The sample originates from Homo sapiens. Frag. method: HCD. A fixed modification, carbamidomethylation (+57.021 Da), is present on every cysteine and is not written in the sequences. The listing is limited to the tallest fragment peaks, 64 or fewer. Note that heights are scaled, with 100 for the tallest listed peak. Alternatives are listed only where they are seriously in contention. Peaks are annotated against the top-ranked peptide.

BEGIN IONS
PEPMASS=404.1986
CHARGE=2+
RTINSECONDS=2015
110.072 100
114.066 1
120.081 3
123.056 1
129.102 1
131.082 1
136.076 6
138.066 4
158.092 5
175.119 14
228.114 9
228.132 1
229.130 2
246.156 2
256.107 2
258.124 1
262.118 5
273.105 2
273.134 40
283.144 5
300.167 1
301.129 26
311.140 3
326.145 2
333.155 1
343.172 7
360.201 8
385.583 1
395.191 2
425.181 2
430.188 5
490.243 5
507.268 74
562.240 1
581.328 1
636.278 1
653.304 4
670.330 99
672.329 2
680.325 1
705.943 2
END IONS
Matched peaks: 110.072 -> H immonium; 670.330 -> y5; 507.268 -> y4; 273.134 -> a2; 301.129 -> b2; 175.119 -> y1; 360.201 -> y3; 343.172 -> y3-NH3; 136.076 -> Y immonium; 430.188 -> b3-H2O; 283.144 -> int(YF-CO); 158.092 -> y1-NH3; 490.243 -> y4-NH3; 262.118 -> int(FN); 653.304 -> y5-NH3; 120.081 -> F immonium; 311.140 -> int(YF); 425.181 -> int(YFN); 229.130 -> y2-NH3; 395.191 -> prec-H2O++; 246.156 -> y2; 562.240 -> b4; 333.155 -> int(FNA)
Peptide: HYFNAR - secure, 99%
Mods: none
Formula: C37H50N12O9
Precursor error: +0.3 ppm
Backbone bonds with an ion: 5 of 5
Source protein: Glutathione S-transferase A1 (GSTA1, P08263)
Measured neutral mass: 806.383 Da